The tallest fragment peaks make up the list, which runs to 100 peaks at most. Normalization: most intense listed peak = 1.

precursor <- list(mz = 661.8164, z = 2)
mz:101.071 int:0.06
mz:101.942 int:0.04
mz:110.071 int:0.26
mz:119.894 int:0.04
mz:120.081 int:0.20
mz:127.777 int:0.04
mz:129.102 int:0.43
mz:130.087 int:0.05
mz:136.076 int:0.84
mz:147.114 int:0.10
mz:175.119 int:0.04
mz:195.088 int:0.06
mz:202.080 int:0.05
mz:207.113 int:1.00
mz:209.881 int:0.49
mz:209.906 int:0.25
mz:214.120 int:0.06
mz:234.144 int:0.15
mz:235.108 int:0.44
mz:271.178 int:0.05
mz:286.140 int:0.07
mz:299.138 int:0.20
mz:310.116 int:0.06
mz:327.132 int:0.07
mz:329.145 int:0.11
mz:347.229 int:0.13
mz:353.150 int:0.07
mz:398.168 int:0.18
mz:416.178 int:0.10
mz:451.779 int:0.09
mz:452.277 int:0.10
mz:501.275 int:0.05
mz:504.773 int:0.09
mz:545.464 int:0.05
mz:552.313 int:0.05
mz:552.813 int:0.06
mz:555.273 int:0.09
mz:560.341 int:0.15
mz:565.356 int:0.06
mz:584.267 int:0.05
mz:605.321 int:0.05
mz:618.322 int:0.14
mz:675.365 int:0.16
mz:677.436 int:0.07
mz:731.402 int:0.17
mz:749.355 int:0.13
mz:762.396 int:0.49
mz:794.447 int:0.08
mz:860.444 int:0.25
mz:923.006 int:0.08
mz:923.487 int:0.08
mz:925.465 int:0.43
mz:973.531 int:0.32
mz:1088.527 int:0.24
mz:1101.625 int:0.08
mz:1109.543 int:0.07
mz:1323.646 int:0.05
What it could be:
1) SFYYSN[Deamidated]NVISK: probable
Modified residues: deamidation on N6
Formula: C61H87N13O20
Calculated mass: 1321.6190 Da
Cleavages seen: 8 of 10
Neutral mass: 1321.618 Da
Residues whose order the peaks leave open: S1-F2, N7-V8
Explained peaks:
120.08: Imm-F
129.10: y(1)-H2O
130.09: y(1)-NH3
136.08: Imm-Y
147.11: y(1)
207.11: a(2)
214.12: internal-NV
234.14: y(2)
235.11: b(2)
299.14: internal-YY-CO
327.13: internal-YY
329.15: internal-N[Deamidated]NV
347.23: y(3)
398.17: b(3)
416.18: internal-SN[Deamidated]NV
560.34: y(5)
675.37: y(6)
762.40: y(7)
925.47: y(8)
1088.53: y(9)

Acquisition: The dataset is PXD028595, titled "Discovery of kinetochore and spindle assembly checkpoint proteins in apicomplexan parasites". This sample is of Plasmodium berghei anka origin. Experimental condition: strain: ANKA; extract: immunoprecipitation (on-bead digest). The instrument was Q Exactive HF.